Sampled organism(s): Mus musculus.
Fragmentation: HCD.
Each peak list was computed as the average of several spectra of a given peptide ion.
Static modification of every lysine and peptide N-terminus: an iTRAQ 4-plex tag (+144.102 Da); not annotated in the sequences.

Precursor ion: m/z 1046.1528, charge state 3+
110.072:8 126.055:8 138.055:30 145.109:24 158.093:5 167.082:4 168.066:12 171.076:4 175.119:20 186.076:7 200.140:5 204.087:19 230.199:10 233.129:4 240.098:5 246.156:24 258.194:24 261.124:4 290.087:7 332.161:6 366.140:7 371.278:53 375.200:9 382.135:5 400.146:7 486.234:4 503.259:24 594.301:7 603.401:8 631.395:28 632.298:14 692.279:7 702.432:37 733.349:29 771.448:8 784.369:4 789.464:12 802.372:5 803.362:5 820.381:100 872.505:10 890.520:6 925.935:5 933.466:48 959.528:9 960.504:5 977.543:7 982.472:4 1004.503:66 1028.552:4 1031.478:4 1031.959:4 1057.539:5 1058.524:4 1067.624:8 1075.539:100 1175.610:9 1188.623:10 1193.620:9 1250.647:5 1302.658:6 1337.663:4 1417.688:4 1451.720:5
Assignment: ILPYASTSSEGSNS[Phospho]TDNIAALSTEQEAR
Probability correct: 0.50
Competing matches: ILPYASTSSEGSNST[Phospho]DNIAALSTEQEAR (confidence 0.45)
Species: Mus musculus
Ions assigned, assuming the first:
110.072:8[?] 126.055:8[?] 138.055:30[?] 145.109:24[intact tag] 158.093:5[y(1)-NH3] 167.082:4[?] 168.066:12[?] 171.076:4[?] 175.119:20[y(1)] 186.076:7[?] 200.140:5[?] 204.087:19[?] 230.199:10[a(1)] 233.129:4[internal PY-CO] 240.098:5[?] 246.156:24[y(2)] 258.194:24[b(1)] 261.124:4[internal PY] 290.087:7[?] 332.161:6[internal PYA] 366.140:7[?] 371.278:53[b(2)] 375.200:9[y(3)] 382.135:5[?] 400.146:7[?] 486.234:4[y(4)-NH3] 503.259:24[y(4)] 594.301:7[?] 603.401:8[a(4)] 631.395:28[b(4)] 632.298:14[y(5)] 692.279:7[?] 702.432:37[b(5)] 733.349:29[y(6)] 771.448:8[b(6)-H2O] 784.369:4[?] 789.464:12[b(6)] 802.372:5[y(7)-H2O] 803.362:5[y(7)-H2O 13C] 820.381:100[y(7)] 872.505:10[b(7)-H2O] 890.520:6[b(7)] 925.935:5[?] 933.466:48[y(8)] 959.528:9[b(8)-H2O] 960.504:5[?] 977.543:7[b(8)] 982.472:4[?] 1004.503:66[y(9)] 1028.552:4[?] 1031.478:4[y(20)-H3PO4 2+] 1031.959:4[?] 1057.539:5[y(10)-H2O] 1058.524:4[?] 1067.624:8[?] 1075.539:100[y(10)] 1175.610:9[b(10)-H2O] 1188.623:10[y(11)] 1193.620:9[b(10)] 1250.647:5[b(11)] 1302.658:6[y(12)] 1337.663:4[b(12)] 1417.688:4[y(13)] 1451.720:5[b(13)]